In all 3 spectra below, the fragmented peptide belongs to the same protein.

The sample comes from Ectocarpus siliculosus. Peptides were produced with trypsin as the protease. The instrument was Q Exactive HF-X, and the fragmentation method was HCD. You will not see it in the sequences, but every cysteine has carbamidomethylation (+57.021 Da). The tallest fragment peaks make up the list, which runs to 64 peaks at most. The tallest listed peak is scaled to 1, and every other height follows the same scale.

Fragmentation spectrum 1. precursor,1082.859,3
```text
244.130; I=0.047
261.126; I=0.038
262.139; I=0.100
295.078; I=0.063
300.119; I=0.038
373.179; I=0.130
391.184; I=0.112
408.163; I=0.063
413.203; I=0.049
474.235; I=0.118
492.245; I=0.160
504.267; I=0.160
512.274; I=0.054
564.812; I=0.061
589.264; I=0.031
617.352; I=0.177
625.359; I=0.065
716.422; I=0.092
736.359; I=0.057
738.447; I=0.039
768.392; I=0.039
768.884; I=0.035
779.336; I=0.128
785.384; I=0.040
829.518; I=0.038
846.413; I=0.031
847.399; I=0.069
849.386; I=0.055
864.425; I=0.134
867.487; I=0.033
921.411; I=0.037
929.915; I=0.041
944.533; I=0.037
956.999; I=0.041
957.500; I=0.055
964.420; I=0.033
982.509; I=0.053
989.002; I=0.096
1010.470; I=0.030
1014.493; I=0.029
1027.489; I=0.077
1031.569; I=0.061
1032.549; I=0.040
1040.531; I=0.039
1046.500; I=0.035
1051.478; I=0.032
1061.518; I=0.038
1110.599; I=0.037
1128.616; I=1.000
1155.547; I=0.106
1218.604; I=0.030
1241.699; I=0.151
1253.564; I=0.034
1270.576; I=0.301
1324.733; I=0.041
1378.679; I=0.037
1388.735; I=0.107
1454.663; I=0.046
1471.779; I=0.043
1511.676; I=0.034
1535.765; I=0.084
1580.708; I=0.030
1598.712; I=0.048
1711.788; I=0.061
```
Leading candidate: KDFTPFQYQDPSGSLM[+15.9949]M[+15.9949]LPSDIVLLEDK
Confidence in the match: almost certain
Identified fragments: 262.14 -> y2; 391.18 -> y3; 504.27 -> y4; 617.35 -> y5; 716.42 -> y6; 944.53 -> y8; 1031.57 -> y9; 1128.62 -> y10; 564.81 -> y10^2+; 1241.70 -> y11; 1388.74 -> y12; 1535.77 -> y13; 768.39 -> y13^2+; 989.00 -> y18^2+; 244.13 -> b2; 492.25 -> b4; 736.36 -> b6; 864.43 -> b7; 1027.49 -> b8; 1155.55 -> b9; 1270.58 -> b10; 1454.66 -> b12; 1511.68 -> b13; 1598.71 -> b14; 1711.79 -> b15; 929.92 -> b16^2+; 1110.60 -> y10-H2O; 1324.73 -> y12-CH4SO; 1471.78 -> y13-CH4SO; 957.00 -> y18-CH4SO^2+; 474.24 -> b4-H2O; 846.41 -> b7-H2O; 847.40 -> b7-NH3; 1010.47 -> b8-NH3; 1580.71 -> b14-H2O; 921.41 -> b16-NH3^2+; 1051.48 -> b18-NH3^2+; 261.13 -> internal LM[+15.9949]; 295.08 -> internal M[+15.9949]M[+15.9949]; 300.12 -> internal DPS; 408.16 -> internal LM[+15.9949]M[+15.9949]; 413.20 -> internal LPSD; 512.27 -> internal PSDIV; 589.26 -> internal PSGSLM[+15.9949]; 625.36 -> internal PSDIVL; 779.34 -> internal PFQYQD; 957.50 -> y18-CH4SO^2+ isotope

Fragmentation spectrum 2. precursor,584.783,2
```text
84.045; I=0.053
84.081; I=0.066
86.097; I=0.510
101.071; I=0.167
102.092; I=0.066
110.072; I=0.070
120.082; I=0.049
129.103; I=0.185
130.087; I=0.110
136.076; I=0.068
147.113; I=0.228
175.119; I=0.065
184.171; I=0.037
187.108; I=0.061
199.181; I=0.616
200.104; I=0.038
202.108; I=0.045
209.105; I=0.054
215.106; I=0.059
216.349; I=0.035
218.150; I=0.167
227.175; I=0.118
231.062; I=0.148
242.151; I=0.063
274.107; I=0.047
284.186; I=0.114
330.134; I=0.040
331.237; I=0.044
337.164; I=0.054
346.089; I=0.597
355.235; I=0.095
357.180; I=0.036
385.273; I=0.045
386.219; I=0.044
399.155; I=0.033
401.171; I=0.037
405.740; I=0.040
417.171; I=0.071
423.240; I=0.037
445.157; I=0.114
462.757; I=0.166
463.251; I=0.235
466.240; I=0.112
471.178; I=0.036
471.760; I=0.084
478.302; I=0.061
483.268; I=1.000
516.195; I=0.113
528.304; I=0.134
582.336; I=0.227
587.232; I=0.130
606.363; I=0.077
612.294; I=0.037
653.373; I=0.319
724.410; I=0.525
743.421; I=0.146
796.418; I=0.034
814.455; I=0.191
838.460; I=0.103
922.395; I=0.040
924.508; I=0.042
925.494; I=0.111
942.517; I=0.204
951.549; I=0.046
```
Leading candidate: DDDVAAVPPGGR
Confidence in the match: almost certain
Identified fragments: 175.12 -> y1; 386.22 -> y4; 483.27 -> y5; 582.34 -> y6; 653.37 -> y7; 724.41 -> y8; 231.06 -> b2; 346.09 -> b3; 445.16 -> b4; 516.20 -> b5; 587.23 -> b6; 466.24 -> y5-NH3; 242.15 -> internal VAA; 357.18 -> internal DVAA; 401.17 -> internal DDVA
Probable co-eluting peptide: LIQAHQFLAK, charge 2, m/z 584.85; its peaks: 147.11 -> y1; 218.15 -> y2; 227.18 -> b2; 331.24 -> y3; 355.24 -> b3; 478.30 -> y4; 606.36 -> y5; 743.42 -> y6; 814.46 -> y7; 838.46 -> b7; 942.52 -> y8

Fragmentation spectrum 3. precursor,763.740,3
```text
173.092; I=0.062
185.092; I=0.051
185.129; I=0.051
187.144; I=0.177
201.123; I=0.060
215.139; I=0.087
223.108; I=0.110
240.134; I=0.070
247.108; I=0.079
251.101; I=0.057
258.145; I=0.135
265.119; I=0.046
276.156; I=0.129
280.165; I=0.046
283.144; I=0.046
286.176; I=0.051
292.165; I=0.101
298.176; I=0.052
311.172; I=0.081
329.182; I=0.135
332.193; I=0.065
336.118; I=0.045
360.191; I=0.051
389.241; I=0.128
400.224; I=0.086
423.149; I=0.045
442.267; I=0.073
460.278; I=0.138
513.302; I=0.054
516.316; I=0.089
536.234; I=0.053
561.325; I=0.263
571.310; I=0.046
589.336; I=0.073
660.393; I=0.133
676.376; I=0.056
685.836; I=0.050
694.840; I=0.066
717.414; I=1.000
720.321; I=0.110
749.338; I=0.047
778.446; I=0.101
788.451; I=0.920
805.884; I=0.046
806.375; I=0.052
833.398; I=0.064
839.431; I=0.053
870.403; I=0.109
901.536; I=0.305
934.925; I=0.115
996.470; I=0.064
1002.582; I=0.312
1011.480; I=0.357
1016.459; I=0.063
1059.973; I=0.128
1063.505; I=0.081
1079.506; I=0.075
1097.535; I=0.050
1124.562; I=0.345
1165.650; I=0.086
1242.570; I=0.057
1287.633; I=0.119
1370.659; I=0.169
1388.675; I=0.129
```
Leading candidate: KYPSISYGDLYTLAGVTAIEK
Confidence in the match: almost certain
Identified fragments: 276.16 -> y2; 389.24 -> y3; 460.28 -> y4; 561.33 -> y5; 660.39 -> y6; 717.41 -> y7; 788.45 -> y8; 901.54 -> y9; 1002.58 -> y10; 1165.65 -> y11; 292.17 -> b2; 589.34 -> b5; 839.43 -> b7; 1011.48 -> b9; 1124.56 -> b10; 1287.63 -> b11; 1388.68 -> b12; 694.84 -> b12^2+; 258.15 -> y2-H2O; 442.27 -> y4-H2O; 1370.66 -> b12-H2O; 685.84 -> b12-H2O^2+; 173.09 -> internal TA; 185.09 -> internal PS; 185.13 -> internal LA; 187.14 -> internal TL-CO; 201.12 -> internal SI; 215.14 -> internal TL; 223.11 -> internal SY-CO; 247.11 -> internal YT-H2O; 251.10 -> internal SY; 265.12 -> internal YT; 280.17 -> internal PSI-H2O; 286.18 -> internal TLA; 298.18 -> internal PSI; 329.18 -> internal AGVT; 336.12 -> internal YGD; 423.15 -> internal SYGD

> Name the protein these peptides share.
Cytochrome c peroxidase, mitochondrial (Esi_0009_0009, D8LTK5).

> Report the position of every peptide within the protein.
KYPSISYGDLYTLAGVTAIEK (167-187), DDDVAAVPPGGR (201-212), KDFTPFQYQDPSGSLMMLPSDIVLLEDK (290-317).

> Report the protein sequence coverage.
17% (61 of 357 residues).